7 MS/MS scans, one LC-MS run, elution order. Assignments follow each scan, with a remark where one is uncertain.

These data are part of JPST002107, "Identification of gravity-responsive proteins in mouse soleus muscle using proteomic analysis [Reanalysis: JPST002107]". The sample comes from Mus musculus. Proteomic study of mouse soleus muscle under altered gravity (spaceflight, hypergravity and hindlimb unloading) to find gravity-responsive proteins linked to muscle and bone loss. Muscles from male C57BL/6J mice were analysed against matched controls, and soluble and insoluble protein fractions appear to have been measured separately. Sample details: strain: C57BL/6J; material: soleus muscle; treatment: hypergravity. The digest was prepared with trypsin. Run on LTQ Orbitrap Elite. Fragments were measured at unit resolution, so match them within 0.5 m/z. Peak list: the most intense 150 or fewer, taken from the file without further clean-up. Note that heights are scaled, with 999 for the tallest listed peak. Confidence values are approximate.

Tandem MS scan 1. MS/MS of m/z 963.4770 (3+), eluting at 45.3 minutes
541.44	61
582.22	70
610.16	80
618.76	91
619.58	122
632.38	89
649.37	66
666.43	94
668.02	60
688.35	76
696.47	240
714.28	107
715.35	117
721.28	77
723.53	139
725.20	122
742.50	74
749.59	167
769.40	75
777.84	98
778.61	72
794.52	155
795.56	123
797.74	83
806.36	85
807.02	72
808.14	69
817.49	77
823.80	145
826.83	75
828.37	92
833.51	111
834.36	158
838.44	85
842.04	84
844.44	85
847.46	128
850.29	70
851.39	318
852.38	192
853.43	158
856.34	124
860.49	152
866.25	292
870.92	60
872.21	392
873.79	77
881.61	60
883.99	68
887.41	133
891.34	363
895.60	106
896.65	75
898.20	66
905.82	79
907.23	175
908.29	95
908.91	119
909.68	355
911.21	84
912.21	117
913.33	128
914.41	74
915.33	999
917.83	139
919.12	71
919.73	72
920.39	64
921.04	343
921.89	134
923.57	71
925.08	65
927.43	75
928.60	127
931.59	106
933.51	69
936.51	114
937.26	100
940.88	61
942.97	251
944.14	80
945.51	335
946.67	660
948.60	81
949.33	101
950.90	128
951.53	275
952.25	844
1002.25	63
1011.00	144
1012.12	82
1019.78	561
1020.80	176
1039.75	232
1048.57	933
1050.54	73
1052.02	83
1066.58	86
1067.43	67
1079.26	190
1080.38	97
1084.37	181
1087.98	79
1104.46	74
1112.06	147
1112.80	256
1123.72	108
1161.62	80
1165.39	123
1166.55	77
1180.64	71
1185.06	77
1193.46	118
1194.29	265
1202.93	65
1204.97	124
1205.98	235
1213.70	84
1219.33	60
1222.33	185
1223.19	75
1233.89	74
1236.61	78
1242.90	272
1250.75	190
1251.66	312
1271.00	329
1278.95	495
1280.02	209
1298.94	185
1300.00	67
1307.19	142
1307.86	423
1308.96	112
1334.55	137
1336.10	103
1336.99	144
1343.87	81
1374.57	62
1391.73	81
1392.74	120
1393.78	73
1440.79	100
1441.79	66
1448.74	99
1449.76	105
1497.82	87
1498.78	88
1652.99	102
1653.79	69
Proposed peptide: FKLNYK[Carbamidomethyl]PQEEYPDLSKHNNHMAK - 0.55; or FKLNYKPQE[Carbamidomethyl]EYPDLSKHNNHMAK - 0.05
These differ only in where the modification sits.
Matched peaks for the leading candidate: 714.28 -> y6, 1066.58 -> y9, 1391.73 -> y12, 777.84 -> y13²⁺, 907.23 -> y15²⁺, 1112.06 -> y18²⁺, 1250.75 -> y20²⁺, 1307.19 -> y21²⁺, 872.21 -> y21³⁺, 666.43 -> b5, 948.60 -> b7, 1334.55 -> b10, 668.02 -> b10²⁺, 1497.82 -> b11, 749.59 -> b11²⁺, 912.21 -> b14²⁺, 1087.98 -> b17²⁺, 1271.00 -> b20²⁺, 1336.10 -> b21²⁺, 891.34 -> b21³⁺, 1161.62 -> y10-H2O, 649.37 -> b5-NH3, 946.67 -> b15-H2O²⁺, 851.39 -> y7 or b6, 1019.78 -> b16²⁺ or y17²⁺, 1048.57 -> a8 or y9-H2O, 1067.43 -> y9 13C, 1498.78 -> b11 13C

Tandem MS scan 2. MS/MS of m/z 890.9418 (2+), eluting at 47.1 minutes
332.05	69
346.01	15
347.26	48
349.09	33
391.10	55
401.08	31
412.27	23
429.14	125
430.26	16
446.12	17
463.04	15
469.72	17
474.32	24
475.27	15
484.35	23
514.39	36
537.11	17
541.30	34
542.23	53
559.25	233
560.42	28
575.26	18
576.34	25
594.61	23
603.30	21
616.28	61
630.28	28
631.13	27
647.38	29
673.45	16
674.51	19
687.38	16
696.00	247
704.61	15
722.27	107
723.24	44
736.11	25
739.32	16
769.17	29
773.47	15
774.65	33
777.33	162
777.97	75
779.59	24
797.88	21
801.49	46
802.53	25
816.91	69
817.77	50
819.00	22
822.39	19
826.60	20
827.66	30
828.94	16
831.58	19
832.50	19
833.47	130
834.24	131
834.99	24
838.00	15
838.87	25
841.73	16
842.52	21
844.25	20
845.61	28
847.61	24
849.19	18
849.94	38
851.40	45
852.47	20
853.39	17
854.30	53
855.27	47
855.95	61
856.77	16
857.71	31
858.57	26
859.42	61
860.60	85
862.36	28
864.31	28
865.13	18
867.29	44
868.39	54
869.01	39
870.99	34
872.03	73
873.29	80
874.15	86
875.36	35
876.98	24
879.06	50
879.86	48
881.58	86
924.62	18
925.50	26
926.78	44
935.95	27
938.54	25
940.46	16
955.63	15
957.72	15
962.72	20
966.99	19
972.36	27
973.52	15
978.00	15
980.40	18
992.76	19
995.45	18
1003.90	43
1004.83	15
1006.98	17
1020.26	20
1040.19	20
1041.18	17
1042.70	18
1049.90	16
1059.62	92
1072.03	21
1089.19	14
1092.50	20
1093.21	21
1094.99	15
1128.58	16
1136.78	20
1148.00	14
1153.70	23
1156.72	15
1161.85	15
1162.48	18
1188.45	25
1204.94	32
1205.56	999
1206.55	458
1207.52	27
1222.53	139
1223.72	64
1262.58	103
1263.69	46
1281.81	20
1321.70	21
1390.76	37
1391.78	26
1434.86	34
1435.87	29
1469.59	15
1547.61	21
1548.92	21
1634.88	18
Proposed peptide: LNYK[Carbamidomethyl]PQEEYPDLSK - 0.75
Matched peaks: 347.26 -> y3, 722.27 -> y6, 851.40 -> y7, 1205.56 -> y10, 696.00 -> y11²⁺, 777.33 -> y12²⁺, 391.10 -> b3, 576.34 -> b4, 801.49 -> b6, 1059.62 -> b8, 1222.53 -> b9, 1547.61 -> b12, 541.30 -> y5-H2O, 542.23 -> y5-NH3, 833.47 -> y7-H2O, 1188.45 -> y10-NH3, 559.25 -> y5 or b4-NH3, 834.24 -> y13²⁺ or y7-NH3, 881.58 -> precursor-H2O²⁺, 723.24 -> y6 13C, 802.53 -> b6 13C, 852.47 -> y7 13C, 1206.55 -> y10 13C, 1223.72 -> b9 13C

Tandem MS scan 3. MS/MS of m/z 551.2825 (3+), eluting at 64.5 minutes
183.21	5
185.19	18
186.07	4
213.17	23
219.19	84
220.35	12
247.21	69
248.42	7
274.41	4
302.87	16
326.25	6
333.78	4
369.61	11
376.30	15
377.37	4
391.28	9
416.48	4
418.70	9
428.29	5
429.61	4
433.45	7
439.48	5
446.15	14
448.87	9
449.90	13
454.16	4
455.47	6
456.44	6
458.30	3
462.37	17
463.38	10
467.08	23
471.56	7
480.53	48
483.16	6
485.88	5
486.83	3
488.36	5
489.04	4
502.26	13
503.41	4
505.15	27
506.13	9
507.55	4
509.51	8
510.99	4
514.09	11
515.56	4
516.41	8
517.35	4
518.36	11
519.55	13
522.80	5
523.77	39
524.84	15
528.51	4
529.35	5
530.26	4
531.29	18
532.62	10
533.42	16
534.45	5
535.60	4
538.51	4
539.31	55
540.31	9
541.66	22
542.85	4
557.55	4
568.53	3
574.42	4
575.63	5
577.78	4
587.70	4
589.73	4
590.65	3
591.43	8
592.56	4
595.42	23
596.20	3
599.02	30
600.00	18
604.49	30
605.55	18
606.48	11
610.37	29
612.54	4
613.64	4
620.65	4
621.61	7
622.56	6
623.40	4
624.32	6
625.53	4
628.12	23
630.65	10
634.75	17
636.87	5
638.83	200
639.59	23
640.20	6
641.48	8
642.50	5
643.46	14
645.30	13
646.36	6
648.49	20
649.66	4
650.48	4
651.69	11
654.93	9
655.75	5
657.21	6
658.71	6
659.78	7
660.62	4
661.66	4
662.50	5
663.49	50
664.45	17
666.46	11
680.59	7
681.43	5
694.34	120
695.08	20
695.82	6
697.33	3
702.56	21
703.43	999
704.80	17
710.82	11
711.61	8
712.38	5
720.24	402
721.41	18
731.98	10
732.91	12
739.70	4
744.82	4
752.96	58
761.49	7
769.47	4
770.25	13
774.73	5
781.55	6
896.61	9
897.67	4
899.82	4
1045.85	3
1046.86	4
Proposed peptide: FVEGLPIN[Deamidated]DFSREK - 0.30
Matched peaks: 505.15 -> y8²⁺, 610.37 -> y10²⁺, 638.83 -> y11²⁺, 703.43 -> y12²⁺, 752.96 -> y13²⁺, 247.21 -> b2, 694.34 -> y12-H2O²⁺, 219.19 -> a2

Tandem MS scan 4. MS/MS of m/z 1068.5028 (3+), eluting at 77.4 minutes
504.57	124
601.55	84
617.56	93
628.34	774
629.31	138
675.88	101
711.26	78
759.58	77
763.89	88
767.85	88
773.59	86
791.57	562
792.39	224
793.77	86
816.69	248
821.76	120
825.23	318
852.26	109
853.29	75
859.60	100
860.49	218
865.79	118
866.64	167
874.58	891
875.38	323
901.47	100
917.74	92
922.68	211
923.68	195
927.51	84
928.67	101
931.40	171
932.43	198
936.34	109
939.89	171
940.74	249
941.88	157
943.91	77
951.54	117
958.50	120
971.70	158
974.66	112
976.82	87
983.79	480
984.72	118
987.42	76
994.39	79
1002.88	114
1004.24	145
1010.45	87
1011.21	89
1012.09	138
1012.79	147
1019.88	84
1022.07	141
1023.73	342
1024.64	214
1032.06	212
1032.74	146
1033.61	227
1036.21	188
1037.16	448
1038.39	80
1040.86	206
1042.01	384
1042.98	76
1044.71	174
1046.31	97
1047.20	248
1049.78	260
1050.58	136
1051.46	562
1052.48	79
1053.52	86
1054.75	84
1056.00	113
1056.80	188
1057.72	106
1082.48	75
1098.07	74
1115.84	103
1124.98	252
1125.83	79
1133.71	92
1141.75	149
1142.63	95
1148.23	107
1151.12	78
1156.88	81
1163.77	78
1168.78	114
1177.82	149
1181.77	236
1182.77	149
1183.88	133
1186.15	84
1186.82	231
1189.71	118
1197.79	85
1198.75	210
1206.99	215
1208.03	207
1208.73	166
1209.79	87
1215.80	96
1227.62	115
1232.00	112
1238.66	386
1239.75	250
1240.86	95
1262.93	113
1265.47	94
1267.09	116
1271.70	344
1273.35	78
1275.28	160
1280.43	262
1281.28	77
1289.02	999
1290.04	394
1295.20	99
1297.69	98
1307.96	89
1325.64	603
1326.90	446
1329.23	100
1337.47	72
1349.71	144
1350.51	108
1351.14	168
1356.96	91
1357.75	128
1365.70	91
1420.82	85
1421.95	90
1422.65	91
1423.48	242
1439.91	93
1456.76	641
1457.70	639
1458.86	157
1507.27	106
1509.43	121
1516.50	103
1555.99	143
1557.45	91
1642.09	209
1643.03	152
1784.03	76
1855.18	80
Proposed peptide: C[Carbamidomethyl]DIDIRK[Carbamidomethyl]DLYANNVMSGGTTMYPGIADR - 0.30; or C[Carbamidomethyl]DIDIRKD[Carbamidomethyl]LYANNVMSGGTTMYPGIADR - 0.30; or C[Carbamidomethyl]DID[Carbamidomethyl]IRKDLYANNVMSGGTTMYPGIADR - 0.05; or C[Carbamidomethyl]D[Carbamidomethyl]IDIRKDLYANNVMSGGTTMYPGIADR - 0.05
These differ only in where the modification sits.
Matched peaks for the leading candidate: 628.34 -> y6, 791.57 -> y7, 922.68 -> y8, 1023.73 -> y9, 1181.77 -> y11, 1238.66 -> y12, 1325.64 -> y13, 1456.76 -> y14, 1784.03 -> y17, 958.50 -> b7, 1186.82 -> b9, 1349.71 -> b10, 1420.82 -> b11, 711.26 -> b11²⁺, 825.23 -> b13²⁺, 874.58 -> b14²⁺, 983.79 -> b16²⁺, 1012.09 -> b17²⁺, 1040.86 -> b18²⁺, 1141.75 -> b20²⁺, 1289.02 -> b22²⁺, 1337.47 -> b23²⁺, 1365.70 -> b24²⁺, 1163.77 -> y11-H2O, 629.31 -> y6 13C, 792.39 -> y7 13C, 1024.64 -> y9 13C, 1182.77 -> y11 13C, 1239.75 -> y12 13C, 1457.70 -> y14 13C

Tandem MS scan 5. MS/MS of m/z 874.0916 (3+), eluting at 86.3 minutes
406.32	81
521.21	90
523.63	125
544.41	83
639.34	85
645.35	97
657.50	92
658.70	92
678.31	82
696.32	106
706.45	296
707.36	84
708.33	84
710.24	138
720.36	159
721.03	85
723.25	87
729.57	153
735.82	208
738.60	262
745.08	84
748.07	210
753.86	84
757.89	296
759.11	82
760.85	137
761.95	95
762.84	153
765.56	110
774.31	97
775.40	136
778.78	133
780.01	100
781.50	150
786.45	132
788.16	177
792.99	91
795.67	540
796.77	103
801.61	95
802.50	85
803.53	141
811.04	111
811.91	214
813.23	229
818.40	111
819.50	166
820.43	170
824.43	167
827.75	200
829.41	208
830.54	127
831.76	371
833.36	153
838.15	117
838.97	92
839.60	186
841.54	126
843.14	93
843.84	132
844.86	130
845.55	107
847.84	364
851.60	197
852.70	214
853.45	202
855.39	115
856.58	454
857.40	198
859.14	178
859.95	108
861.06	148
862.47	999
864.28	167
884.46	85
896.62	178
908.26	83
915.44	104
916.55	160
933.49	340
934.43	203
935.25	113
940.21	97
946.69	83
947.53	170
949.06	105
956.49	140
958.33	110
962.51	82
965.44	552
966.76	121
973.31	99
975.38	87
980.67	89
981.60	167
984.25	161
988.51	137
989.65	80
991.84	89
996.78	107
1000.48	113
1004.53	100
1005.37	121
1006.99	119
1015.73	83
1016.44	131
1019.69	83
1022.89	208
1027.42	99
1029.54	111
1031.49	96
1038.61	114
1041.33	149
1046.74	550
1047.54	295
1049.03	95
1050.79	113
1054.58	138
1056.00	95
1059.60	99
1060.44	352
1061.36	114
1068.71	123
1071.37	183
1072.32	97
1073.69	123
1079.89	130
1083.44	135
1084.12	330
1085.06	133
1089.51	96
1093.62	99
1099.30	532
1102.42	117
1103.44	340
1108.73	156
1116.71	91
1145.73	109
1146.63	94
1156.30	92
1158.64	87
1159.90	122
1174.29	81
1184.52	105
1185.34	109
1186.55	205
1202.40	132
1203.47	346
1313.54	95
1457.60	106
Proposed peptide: EGNDLYHEMIESGVINLK[Carbamidomethyl]DATSK - 0.50; or EGNDLYHEMIESGVINLKD[Carbamidomethyl]ATSK - 0.15
These differ only in where the modification sits.
Matched peaks for the leading candidate: 406.32 -> y4, 521.21 -> y5, 706.45 -> y6, 819.50 -> y7, 933.49 -> y8, 1145.73 -> y10, 896.62 -> y16²⁺, 965.44 -> y17²⁺, 1103.44 -> y19²⁺, 829.41 -> b7, 1089.51 -> b9, 738.60 -> b13²⁺, 788.16 -> b14²⁺, 1050.79 -> b18²⁺, 1099.30 -> b19-H2O²⁺, 958.33 -> b8 or b17²⁺, 1046.74 -> y9 or y18²⁺, 707.36 -> y6 13C, 830.54 -> b7 13C, 934.43 -> y8 13C, 1146.63 -> y10 13C

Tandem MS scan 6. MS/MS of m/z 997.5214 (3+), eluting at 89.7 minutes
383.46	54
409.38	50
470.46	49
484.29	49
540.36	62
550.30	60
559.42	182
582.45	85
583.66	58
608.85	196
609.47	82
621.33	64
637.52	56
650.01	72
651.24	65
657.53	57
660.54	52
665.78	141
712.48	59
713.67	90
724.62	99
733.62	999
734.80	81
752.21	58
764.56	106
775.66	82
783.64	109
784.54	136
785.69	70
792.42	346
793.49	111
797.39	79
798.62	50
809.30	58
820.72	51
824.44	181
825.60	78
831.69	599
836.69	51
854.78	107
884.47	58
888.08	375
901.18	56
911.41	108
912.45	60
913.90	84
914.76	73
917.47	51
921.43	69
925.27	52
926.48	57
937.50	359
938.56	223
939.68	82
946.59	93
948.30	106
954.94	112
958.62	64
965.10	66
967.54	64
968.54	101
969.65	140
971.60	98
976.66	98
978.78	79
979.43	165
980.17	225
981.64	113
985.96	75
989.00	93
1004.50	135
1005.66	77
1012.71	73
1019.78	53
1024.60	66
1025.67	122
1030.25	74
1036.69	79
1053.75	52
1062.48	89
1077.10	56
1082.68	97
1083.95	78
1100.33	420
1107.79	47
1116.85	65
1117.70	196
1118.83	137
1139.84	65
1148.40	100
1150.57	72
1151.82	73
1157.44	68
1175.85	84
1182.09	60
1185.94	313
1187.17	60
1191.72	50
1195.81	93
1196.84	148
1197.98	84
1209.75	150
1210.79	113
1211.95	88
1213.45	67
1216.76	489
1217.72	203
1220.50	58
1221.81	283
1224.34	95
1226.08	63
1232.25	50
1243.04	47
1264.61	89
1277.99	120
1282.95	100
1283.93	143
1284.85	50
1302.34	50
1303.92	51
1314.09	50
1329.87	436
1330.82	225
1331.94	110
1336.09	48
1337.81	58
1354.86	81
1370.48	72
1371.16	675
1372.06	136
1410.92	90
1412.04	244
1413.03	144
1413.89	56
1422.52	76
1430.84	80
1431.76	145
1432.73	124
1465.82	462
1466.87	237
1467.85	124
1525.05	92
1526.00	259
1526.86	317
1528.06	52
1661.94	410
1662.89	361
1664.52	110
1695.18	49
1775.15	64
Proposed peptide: HIADLAGNPDLVLPVPAFNVINGGSHAGN[Ammonia-loss]K - 0.40; or HIADLAGNPDLVLPVPAFNVIN[Ammonia-loss]GGSHAGNK - 0.25
These differ only in where the modification sits.
Matched peaks for the leading candidate: 824.44 -> y9, 937.50 -> y10, 1036.69 -> y11, 1150.57 -> y12, 1465.82 -> y15, 733.62 -> y15²⁺, 1661.94 -> y17, 831.69 -> y17²⁺, 1775.15 -> y18, 888.08 -> y18²⁺, 1100.33 -> y22²⁺, 1157.44 -> y23²⁺, 1185.94 -> y24²⁺, 1277.99 -> y26²⁺, 1371.16 -> y28²⁺, 792.42 -> b8, 1004.50 -> b10, 1117.70 -> b11, 559.42 -> b11²⁺, 1216.76 -> b12, 608.85 -> b12²⁺, 1329.87 -> b13, 1526.00 -> b15, 724.62 -> y15-H2O²⁺, 660.54 -> b7-H2O, 764.56 -> a8, 793.49 -> b8 13C, 825.60 -> y9 13C, 938.56 -> y10 13C, 1005.66 -> b10 13C, 1118.83 -> b11 13C, 1217.72 -> b12 13C, 1330.82 -> b13 13C, 1466.87 -> y15 13C, 1662.89 -> y17 13C

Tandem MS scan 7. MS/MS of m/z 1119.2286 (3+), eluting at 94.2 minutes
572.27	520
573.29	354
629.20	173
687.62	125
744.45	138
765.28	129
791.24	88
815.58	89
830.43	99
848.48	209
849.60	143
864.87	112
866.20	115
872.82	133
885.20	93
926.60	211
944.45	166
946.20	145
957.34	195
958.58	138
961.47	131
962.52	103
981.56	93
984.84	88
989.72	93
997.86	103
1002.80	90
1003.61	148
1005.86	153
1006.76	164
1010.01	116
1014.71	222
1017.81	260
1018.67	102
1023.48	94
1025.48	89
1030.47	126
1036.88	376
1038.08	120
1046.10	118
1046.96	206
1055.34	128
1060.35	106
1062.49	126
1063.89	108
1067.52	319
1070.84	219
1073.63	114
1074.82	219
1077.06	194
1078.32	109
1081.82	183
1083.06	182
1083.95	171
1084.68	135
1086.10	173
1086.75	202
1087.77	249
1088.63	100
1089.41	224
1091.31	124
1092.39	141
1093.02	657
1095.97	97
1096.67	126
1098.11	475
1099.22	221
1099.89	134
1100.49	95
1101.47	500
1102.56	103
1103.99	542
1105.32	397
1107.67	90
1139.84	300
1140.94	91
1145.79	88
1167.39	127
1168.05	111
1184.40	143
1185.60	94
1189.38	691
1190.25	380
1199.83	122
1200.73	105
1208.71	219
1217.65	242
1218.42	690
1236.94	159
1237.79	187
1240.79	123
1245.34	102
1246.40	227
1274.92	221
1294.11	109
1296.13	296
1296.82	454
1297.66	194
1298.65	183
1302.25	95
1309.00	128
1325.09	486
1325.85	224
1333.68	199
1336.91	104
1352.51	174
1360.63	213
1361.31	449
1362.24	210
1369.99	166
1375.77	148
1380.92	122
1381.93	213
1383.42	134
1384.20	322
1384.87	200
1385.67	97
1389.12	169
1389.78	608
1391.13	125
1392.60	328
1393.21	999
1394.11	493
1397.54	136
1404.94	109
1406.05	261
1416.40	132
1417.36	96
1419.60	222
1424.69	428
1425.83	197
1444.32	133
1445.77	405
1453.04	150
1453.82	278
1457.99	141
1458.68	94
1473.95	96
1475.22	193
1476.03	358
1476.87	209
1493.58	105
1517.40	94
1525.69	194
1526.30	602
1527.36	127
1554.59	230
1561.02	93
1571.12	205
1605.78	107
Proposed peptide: none found